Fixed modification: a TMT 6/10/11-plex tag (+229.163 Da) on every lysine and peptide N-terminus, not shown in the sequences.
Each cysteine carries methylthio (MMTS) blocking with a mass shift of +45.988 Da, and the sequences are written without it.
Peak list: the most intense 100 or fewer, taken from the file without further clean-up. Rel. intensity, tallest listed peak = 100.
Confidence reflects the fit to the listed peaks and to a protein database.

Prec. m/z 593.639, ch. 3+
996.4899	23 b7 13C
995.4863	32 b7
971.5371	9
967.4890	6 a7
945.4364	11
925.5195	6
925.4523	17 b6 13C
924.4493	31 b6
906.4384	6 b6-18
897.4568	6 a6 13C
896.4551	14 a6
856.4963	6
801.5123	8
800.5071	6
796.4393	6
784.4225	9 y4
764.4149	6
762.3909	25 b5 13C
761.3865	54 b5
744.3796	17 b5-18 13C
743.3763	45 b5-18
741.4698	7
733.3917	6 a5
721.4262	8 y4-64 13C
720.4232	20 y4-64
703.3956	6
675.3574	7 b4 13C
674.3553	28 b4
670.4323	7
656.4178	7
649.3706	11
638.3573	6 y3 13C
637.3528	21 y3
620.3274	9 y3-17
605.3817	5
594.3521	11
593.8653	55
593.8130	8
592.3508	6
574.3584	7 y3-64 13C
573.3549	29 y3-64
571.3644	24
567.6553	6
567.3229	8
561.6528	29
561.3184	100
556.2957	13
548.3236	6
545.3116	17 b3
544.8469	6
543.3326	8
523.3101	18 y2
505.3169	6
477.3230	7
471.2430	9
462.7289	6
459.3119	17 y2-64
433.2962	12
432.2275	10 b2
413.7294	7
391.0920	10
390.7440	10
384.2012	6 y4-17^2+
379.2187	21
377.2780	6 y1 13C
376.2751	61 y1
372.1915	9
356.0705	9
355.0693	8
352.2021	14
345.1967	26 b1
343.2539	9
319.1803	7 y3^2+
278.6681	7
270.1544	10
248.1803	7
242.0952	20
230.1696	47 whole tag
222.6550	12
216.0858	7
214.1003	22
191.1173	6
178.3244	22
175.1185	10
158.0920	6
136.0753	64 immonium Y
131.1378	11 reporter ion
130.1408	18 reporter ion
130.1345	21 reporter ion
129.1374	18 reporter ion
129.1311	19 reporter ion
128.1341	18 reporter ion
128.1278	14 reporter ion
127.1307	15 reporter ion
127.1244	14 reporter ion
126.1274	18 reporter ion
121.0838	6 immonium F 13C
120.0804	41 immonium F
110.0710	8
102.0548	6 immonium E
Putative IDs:
1. N[Deamidated]SLESYAFNM[Oxidation]K - 99%
Formula: C73[13C]8H125N15[15N]2O25S | Monoisotopic mass: 1777.8962 Da | Bonds covered: 10 of 10 | Protein: Heat shock cognate 71 kDa protein (Hspa8, P63017) | Protein positions: 540-550 | Species: Mus musculus | Residues the ladder does not order: none

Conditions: The analysed material came from Mus musculus. Sample details: strain: C57BL/6J; material: quadriceps muscle; extract: TiO2 phosphopeptide enrichment (acetyl-lysine flow-through); sex: female; mixed groups: young, aged, aged + Corylin, pooled reference. The proteins had been digested by trypsin. Spectra were acquired on Orbitrap Fusion Lumos.